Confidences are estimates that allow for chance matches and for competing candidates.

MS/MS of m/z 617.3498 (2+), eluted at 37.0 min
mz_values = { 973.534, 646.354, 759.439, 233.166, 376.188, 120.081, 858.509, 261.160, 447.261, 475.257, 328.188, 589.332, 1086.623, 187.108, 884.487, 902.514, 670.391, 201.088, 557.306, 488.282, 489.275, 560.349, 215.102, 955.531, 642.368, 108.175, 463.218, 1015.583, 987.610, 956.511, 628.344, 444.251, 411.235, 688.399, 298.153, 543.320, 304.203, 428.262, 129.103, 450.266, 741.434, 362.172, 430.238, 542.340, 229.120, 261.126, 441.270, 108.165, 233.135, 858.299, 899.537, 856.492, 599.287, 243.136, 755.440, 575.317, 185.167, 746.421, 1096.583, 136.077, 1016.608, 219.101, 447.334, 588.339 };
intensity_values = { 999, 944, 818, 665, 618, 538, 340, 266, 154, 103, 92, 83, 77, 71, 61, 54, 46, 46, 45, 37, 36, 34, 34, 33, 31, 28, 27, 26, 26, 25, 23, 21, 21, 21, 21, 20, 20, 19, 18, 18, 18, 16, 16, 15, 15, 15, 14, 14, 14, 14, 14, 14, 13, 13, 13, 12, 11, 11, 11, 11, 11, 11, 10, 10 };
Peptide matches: {"FLDVLGTRIEA": 0.99}
Chemical formula: C56H92N14O17
Calculated monoisotopic mass: 1232.6765 Da
Precursor mass error: +6.9 ppm
Cleavages seen: 9 of 10
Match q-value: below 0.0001
Protein's organism: Nitratidesulfovibrio vulgaris
Precursor neutral mass: 1232.685 Da
Ion assignments: 120.081 -> Imm-F; 187.108 -> internal-DV-CO; 201.088 -> y2-H2O+; 215.102 -> internal-DV; 219.101 -> y2+; 229.120 -> internal-LD; 233.166 -> a2+; 243.136 -> internal-IE; 261.160 -> b2+; 328.188 -> internal-LDV; 376.188 -> b3+; 428.262 -> internal-LGTR; 441.270 -> internal-LDVL; 447.261 -> a4+; 475.257 -> b4+; 488.282 -> y4+; 560.349 -> a5+; 588.339 -> b5+; 589.332 -> y5+; 628.344 -> y6-H2O+; 646.354 -> y6+; 741.434 -> y7-H2O+; 759.439 -> y7+; 858.509 -> y8+; 902.514 -> b8+; 955.531 -> y9-H2O+; 956.511 -> y9-NH3+; 973.534 -> y9+; 1086.623 -> y10+

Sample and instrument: Organisms in this study: Nitratidesulfovibrio vulgaris str. Hildenborough and Methanococcus maripaludis S2. Recorded for this sample: material: whole cells; medium: CCMA medium, anaerobic, 37 °C; time: stationary phase. Protease for the digest: trypsin. MS2 spectra: HCD, acquired on Orbitrap Exploris 480.